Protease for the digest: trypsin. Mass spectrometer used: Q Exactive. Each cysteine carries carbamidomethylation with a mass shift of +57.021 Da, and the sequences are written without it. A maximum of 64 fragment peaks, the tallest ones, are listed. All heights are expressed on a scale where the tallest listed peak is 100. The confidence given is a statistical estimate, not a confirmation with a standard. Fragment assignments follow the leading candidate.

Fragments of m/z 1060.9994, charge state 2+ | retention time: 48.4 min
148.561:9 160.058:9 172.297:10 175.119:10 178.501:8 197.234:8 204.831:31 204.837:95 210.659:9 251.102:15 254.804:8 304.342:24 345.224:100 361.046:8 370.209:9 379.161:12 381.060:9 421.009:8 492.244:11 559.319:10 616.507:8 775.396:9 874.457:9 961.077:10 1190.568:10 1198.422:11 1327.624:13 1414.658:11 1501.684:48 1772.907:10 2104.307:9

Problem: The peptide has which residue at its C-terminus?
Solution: It is arginine (R).

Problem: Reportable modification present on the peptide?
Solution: No, there is none to report.

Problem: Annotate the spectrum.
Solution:
y1 +R 175.119
y3 +GL 345.224
y5 +VD 559.319
y7 +SE 775.396
y8 +V 874.457
y11 +DSN 1190.568
y12 +H 1327.624
y13 +S 1414.658
y14 +S 1501.684
b2 +YS 251.102
b3 +Q 379.161
b4 +L 492.244
internal QLQ 370.209

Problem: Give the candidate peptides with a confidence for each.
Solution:
1. YSQLQSSHDSNVSEVDGLR, probability 0.99

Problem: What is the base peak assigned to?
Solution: m/z 345.224 corresponds to y3, i.e. the last 3 residues (GLR), charge 1+.